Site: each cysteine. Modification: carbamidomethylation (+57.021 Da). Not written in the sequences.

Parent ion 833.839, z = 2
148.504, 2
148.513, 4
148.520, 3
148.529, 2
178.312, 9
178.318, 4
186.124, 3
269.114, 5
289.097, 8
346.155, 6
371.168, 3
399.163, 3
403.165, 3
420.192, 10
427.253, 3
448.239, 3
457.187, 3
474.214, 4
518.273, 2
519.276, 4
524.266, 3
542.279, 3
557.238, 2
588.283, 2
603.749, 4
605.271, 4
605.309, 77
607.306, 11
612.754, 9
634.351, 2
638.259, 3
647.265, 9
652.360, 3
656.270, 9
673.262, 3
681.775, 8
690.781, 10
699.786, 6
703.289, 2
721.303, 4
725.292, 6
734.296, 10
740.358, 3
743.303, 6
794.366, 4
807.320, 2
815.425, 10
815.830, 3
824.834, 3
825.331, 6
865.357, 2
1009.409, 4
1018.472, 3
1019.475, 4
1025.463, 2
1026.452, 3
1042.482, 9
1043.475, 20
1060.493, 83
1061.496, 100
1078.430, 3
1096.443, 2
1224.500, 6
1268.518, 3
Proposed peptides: {"SSSHGQHGSGSSQSSSY": "99%"}
Mods: none
Theoretical neutral mass: 1665.6615 Da
Bonds covered: 10 of 16
Specificity: one end was not made by the enzyme
Order not shown by the fragments: G5-H7, G8-S9, G10-S11
Assigned peaks:
148.504, 2 = ?
148.513, 4 = ?
148.520, 3 = ?
148.529, 2 = ?
178.312, 9 = ?
178.318, 4 = ?
186.124, 3 = ?
269.114, 5 = y(2)+
289.097, 8 = ?
346.155, 6 = ?
371.168, 3 = a(4)+
399.163, 3 = b(4)+
403.165, 3 = ?
420.192, 10 = ?
427.253, 3 = ?
448.239, 3 = ?
457.187, 3 = ?
474.214, 4 = ?
518.273, 2 = ?
519.276, 4 = ?
524.266, 3 = ?
542.279, 3 = ?
557.238, 2 = ?
588.283, 2 = ?
603.749, 4 = b(13)-H2O++
605.271, 4 = ?
605.309, 77 = ?
607.306, 11 = ?
612.754, 9 = b(13)++
634.351, 2 = ?
638.259, 3 = ?
647.265, 9 = b(14)-H2O++
652.360, 3 = ?
656.270, 9 = b(14)++
673.262, 3 = ?
681.775, 8 = ?
690.781, 10 = b(15)-H2O++
699.786, 6 = b(15)++
703.289, 2 = y(14)++
721.303, 4 = b(7)+
725.292, 6 = ?
734.296, 10 = b(16)-H2O++
740.358, 3 = ?
743.303, 6 = b(16)++
794.366, 4 = ?
807.320, 2 = ?
815.425, 10 = ?
815.830, 3 = ?
824.834, 3 = precursor-H2O++
825.331, 6 = precursor-NH3++
865.357, 2 = b(9)+
1009.409, 4 = b(11)+
1018.472, 3 = ?
1019.475, 4 = ?
1025.463, 2 = ?
1026.452, 3 = ?
1042.482, 9 = ?
1043.475, 20 = ?
1060.493, 83 = ?
1061.496, 100 = ?
1078.430, 3 = b(12)-H2O+
1096.443, 2 = b(12)+
1224.500, 6 = b(13)+
1268.518, 3 = y(13)+

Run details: The sample material stems from Homo sapiens. Experimental condition: method: Orbitrap Fusion Lumos, chymotrypsin digest, EThcD. Protein cleavage by chymotrypsin. Fragmentation: HCD.